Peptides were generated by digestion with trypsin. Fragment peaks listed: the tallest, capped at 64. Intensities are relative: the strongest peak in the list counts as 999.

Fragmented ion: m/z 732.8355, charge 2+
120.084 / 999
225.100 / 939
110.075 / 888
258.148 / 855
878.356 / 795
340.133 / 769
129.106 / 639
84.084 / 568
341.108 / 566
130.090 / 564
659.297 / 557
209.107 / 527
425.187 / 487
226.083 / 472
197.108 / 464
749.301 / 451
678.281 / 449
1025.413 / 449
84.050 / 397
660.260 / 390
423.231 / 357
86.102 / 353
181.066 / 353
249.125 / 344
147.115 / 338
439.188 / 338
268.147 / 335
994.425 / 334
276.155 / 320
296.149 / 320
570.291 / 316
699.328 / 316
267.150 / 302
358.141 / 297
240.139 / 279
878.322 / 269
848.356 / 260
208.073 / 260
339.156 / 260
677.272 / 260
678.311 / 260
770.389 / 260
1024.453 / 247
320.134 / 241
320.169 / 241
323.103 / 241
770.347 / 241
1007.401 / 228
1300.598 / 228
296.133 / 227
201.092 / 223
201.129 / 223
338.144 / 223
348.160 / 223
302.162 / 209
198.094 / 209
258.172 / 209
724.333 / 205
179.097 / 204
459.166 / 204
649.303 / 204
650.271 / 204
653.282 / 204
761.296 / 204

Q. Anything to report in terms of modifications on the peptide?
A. The answer is no.

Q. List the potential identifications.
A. QNDLSHAEFFEK
Probability correct: 99%

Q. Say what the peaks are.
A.
ion	m/z
y1	147.12
y2	276.16
y3	423.23
y4	570.29
y5	699.33
y6	770.39
y8	994.43
b3	358.14
b6++	348.16
y1-H2O	129.11
y1-NH3	130.09
y2-H2O	258.15
b2-H2O	225.10
b2-NH3	226.08
b3-H2O	340.13
b3-NH3	341.11
b6-NH3	678.28
b6-H2O++	339.16
b7-NH3	749.30
b8-NH3	878.36
b8-H2O++	439.19
b9-H2O	1024.45
b9-NH3	1025.41
b11-H2O	1300.60
parent-NH3++	724.33
int AE	201.09
int HA	209.11
int SHA	296.13
int HAE-H2O	320.13
int HAE	338.14

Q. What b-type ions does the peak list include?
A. b3 and b6.

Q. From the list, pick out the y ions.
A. y1, y2, y3, y4, y5, y6 and y8.

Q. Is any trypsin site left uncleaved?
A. No, none.

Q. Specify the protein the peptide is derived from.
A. Histidine--tRNA ligase (hisS, P56455, Helicobacter pylori), residues 222 to 233.